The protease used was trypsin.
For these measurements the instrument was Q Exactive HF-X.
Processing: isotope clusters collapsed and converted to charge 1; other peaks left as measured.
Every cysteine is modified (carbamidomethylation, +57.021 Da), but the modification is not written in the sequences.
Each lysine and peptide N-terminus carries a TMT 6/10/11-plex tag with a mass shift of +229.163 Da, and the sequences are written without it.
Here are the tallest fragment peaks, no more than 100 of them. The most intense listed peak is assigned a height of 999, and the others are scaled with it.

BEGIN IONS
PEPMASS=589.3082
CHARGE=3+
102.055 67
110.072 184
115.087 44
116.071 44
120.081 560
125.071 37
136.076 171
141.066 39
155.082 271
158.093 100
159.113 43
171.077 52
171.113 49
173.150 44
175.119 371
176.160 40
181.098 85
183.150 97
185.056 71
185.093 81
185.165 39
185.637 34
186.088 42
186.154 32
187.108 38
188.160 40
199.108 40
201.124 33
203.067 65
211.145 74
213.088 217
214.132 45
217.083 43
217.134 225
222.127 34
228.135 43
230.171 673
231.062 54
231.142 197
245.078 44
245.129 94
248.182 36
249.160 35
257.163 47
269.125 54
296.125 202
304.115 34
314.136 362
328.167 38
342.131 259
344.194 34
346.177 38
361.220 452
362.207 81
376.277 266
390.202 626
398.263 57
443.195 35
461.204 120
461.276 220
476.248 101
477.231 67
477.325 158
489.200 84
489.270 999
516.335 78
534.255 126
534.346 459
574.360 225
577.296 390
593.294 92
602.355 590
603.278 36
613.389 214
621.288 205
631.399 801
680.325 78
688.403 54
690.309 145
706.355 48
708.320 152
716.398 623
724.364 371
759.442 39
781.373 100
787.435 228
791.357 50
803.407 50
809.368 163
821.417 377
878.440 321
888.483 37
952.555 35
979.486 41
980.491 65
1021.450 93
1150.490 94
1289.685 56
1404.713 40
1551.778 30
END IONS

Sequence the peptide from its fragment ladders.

Precursor record: m/z 589.3082 | charge 3+ | neutral mass 1764.903 Da.

We read the y series from the C-terminus, starting from water plus a proton (19.018):
y1 175.119: +156.101 = R
y3 361.220: +186.101 = perhaps S + V (order unknown)
y4 476.248: +115.028 = D
y5 577.296: +101.048 = T
y6 724.364: +147.068 = F
y7 821.417: +97.053 = P
y8 878.440: +57.023 = G
y9 979.486: +101.046 = T
From the final y ion to the whole peptide (MH+): 786.42 = an unresolved gap

b series | from N-terminus | start H+ (1.007):
b1 390.202: +389.195 = C(+57.02) with the terminal +229.16
b2 489.270: +99.068 = V
b3 602.355: +113.085 = L/I
b4 716.398: +114.043 = N
b5 787.435: +71.037 = A
b6 888.483: +101.048 = T

Partial sequence: CVLNATGPFTD(186.101 Da)R. I and L are not distinguished.

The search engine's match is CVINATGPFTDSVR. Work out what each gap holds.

186.101 = SV (calculated 186.100)
Peptide mass: 1764.903 Da (calculated).

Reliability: 0.99
Peak identities: 489.270 is b2, 230.171 is tag ion, 390.202 is b1, 716.398 is b4, 602.355 is b3, 120.081 is imm. F, 361.220 is y3, 577.296 is y5, 821.417 is y7, 724.364 is y6, 175.119 is y1, 878.440 is y8, 155.082 is internal GP, 787.435 is b5, 217.134 is internal PF-CO, 574.360 is a3, 461.276 is a2, 461.204 is internal PFTD, 476.248 is y4, 158.093 is y1-NH3, 245.129 is internal PF, 362.207 is a1, 185.056 is internal DS-H2O, 203.067 is internal DS, 688.403 is a4, 803.407 is y7-H2O, 706.355 is y6-H2O, 257.163 is y2-NH3, 159.113 is internal SV-CO, 217.083 is internal TD, 228.135 is internal IN, 186.088 is internal NA, 979.486 is y9, 759.442 is a5, 328.167 is internal PFT-H2O, 187.108 is internal SV, 346.177 is internal PFT, 888.483 is b6, 344.194 is y3-NH3, 304.115 is internal TDS